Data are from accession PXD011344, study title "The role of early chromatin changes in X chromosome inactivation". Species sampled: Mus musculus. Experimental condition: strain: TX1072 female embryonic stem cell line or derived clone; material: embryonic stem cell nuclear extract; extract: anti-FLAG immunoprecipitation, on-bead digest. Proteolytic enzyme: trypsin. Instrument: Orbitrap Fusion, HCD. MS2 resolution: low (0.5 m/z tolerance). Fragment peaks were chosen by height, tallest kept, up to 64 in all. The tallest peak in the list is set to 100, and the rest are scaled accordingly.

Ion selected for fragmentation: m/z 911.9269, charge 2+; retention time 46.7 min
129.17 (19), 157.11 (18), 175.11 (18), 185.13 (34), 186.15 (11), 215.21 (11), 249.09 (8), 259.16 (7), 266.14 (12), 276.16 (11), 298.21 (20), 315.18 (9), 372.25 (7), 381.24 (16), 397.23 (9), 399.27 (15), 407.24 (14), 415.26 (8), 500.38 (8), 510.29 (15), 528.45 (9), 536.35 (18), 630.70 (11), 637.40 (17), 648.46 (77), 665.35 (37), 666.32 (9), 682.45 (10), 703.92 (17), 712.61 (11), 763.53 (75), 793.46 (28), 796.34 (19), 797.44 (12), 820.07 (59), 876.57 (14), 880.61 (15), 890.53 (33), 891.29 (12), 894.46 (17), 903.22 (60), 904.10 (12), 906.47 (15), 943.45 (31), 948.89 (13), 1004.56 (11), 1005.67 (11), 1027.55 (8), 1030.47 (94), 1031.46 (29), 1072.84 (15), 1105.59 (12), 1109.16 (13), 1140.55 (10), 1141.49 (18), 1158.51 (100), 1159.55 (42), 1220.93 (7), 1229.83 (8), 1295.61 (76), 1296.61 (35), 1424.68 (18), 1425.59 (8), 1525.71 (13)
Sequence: ALITEHQSFMEEMTR (prob. 0.99)
Theoretical neutral mass: 1821.8390 Da; Protein's organism: Mus musculus
Matched peaks: {"y1": 175.11, "y2": 276.16, "y3": 407.24, "y4": 536.35, "y6": 796.34, "y7": 943.45, "y8": 1030.47, "y9": 1158.51, "y10": 1295.61, "y10++": 648.46, "y11": 1424.68, "y12": 1525.71, "y12++": 763.53, "y13++": 820.07, "y14++": 876.57, "b2": 185.13, "b3": 298.21, "b4": 399.27, "b5": 528.45, "b7": 793.46, "b7++": 397.23, "b8": 880.61, "b9": 1027.55, "y2-NH3": 259.16, "y11-H2O++": 703.92, "b4-H2O": 381.24, "b5-H2O": 510.29, "a5": 500.38, "a6": 637.40, "a2 or y1-H2O": 157.11, "y5 or b6": 665.35, "b10-H2O or y9-H2O": 1140.55, "y9-NH3 or b10-NH3": 1141.49, "precursor-H2O++": 903.22, "y6 isotope": 797.44, "y8 isotope": 1031.46, "y9 isotope": 1159.55, "y10 isotope": 1296.61, "y11 isotope": 1425.59}